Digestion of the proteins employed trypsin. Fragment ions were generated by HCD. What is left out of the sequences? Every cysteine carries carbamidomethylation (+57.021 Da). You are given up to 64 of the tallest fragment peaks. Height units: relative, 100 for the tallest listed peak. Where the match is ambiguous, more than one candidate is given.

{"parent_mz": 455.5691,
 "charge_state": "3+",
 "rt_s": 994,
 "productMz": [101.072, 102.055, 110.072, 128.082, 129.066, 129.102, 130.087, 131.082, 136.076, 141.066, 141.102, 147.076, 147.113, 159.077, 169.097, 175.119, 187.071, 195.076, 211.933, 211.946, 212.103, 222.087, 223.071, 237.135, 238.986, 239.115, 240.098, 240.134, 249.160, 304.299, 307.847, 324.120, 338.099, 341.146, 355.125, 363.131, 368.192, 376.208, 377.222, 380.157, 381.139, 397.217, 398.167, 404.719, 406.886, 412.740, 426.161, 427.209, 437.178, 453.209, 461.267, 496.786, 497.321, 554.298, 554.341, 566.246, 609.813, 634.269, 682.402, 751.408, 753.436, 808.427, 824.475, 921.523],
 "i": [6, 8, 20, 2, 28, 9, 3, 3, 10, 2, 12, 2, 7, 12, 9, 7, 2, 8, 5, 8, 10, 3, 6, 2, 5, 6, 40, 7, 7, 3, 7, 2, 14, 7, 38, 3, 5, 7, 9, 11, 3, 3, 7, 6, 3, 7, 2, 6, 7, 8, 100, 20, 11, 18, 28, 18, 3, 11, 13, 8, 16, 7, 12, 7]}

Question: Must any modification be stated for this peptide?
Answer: The answer is no.

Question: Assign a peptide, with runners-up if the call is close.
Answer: EQDAPAAQGPPRK
P(correct): 99%

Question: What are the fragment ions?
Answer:
147.113 → y(1)
497.321 → y(4)
249.160 → y(4)++
554.341 → y(5)
682.402 → y(6)
753.436 → y(7)
377.222 → y(7)++
824.475 → y(8)
412.740 → y(8)++
921.523 → y(9)
461.267 → y(9)++
496.786 → y(10)++
554.298 → y(11)++
129.102 → y(1)-H2O
130.087 → y(1)-NH3
609.813 → y(12)-NH3++
240.098 → b(2)-H2O
355.125 → b(3)-H2O
426.161 → b(4)-H2O
102.055 → a(1)
141.102 → AP-CO internal
159.077 → DA-CO internal
169.097 → AP internal
187.071 → DA internal
240.134 → APA internal
368.192 → PAAQ internal
101.072 → imm. Q

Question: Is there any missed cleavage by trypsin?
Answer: The chain stayed uncut after R12, which makes 1.

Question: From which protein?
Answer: Zinc finger protein 516 (ZNF516, Q92618), residues 467 to 479.

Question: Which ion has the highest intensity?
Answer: m/z 461.267 corresponds to y(9)++, i.e. the last 9 residues (PAAQGPPRK), charge 2+.

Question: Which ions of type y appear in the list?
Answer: y1, y4, y5, y6, y7, y8, y9, y10 and y11.